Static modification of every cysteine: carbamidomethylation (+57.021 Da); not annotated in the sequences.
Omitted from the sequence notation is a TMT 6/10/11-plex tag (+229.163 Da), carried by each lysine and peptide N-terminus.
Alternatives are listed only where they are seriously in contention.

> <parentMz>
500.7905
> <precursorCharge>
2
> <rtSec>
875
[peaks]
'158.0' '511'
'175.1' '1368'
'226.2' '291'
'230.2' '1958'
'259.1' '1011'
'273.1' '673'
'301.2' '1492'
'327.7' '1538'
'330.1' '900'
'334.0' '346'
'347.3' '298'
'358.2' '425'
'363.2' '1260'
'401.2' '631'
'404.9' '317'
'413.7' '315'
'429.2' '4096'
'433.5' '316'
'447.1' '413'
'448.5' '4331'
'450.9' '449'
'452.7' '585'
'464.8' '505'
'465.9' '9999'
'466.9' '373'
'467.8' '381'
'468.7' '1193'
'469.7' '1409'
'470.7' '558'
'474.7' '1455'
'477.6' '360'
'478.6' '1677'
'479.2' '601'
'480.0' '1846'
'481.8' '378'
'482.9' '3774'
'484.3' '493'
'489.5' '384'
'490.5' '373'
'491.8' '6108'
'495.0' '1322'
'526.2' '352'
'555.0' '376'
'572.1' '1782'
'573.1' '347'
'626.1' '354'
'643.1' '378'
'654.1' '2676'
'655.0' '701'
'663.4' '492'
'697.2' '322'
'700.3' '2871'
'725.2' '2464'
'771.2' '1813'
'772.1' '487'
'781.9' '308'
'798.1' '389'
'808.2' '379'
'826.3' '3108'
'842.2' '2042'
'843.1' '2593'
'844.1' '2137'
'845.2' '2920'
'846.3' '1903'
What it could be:
- AGAPQATR	99%
Mods: only the fixed ones | Molecular formula: C39[13C]4H74N13[15N]O13 | Monoisotopic mass: 999.5664 Da | Matched intensity: 35% | Cleavages seen: 7 of 7 | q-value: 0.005 | Protein: Synapsin-1 (Syn1, O88935) | Location: 558-565 | Taxon: Mus musculus | Observed mass: 999.566 Da | Peptide ends: one end was not made by the enzyme | Order not shown by the fragments: none
Matched peaks: 158.0 (y(1)-17), 175.1 (y(1)), 273.1 (a(1)), 301.2 (b(1)), 330.1 (a(2)), 347.3 (y(3)), 358.2 (b(2)), 401.2 (a(3)), 429.2 (b(3)), 491.8 (p-18(2+)), 526.2 (b(4)), 572.1 (y(5)), 573.1 (y(5) M+1), 643.1 (y(6)), 654.1 (b(5)), 655.0 (b(5) M+1), 700.3 (y(7)), 725.2 (b(6)), 826.3 (b(7))

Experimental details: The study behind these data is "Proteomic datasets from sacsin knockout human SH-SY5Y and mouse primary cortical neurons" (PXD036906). Species sampled: Mus musculus. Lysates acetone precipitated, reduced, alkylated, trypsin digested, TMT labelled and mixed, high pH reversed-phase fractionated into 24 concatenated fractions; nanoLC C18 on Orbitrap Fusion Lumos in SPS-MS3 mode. Proteins were subjected to digestion with trypsin. Which fragmentation method? CID. Fragments were measured at unit resolution, so match them within 0.5 m/z.